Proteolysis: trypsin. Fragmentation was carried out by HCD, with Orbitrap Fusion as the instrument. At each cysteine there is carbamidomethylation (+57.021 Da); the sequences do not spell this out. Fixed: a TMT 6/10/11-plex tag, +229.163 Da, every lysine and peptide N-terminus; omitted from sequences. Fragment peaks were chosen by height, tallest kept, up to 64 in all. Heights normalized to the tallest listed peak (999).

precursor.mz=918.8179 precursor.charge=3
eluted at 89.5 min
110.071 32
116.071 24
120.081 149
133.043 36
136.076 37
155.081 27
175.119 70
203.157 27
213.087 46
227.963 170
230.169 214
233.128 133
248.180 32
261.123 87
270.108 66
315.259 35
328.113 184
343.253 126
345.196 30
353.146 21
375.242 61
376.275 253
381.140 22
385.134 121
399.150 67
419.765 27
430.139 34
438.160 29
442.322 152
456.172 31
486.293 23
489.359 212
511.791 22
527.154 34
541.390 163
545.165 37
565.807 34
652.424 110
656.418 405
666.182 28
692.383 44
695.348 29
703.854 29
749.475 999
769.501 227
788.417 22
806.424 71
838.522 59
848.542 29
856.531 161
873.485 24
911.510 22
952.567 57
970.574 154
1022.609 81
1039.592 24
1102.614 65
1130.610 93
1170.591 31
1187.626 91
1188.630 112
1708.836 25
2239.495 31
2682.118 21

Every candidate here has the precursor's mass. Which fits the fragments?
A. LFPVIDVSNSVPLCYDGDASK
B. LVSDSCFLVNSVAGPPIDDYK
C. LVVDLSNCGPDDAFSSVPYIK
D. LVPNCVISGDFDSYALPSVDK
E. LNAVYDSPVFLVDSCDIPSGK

Which one? C, LVVDLSNCGPDDAFSSVPYIK. Series b and y, matched ions: 2 for A, 3 for B, 16 for C, 3 for D and 3 for E.

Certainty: 99%
Annotation: 120.081: imm. F; 133.043: imm. C(cam); 136.076: imm. Y; 155.081: int(GP); 213.087: int(PD); 230.169: tag ion; 233.128: int(PY-CO); 261.123: int(PY); 270.108: int(GPD); 315.259: a1; 328.113: int(PDD); 343.253: b1; 375.242: y4++; 376.275: y1; 385.134: int(GPDD); 399.150: int(PDDA); 430.139: int(CGPD); 442.322: b2; 489.359: y2; 541.390: b3; 652.424: y3; 656.418: b4; 749.475: y4; 769.501: b5; 838.522: b6-H2O; 848.542: y5; 856.531: b6; 952.567: b7-H2O; 970.574: b7; 1022.609: y7; 1102.614: a8; 1130.610: b8; 1170.591: b9-NH3; 1187.626: b9; 1188.630: b9 iso1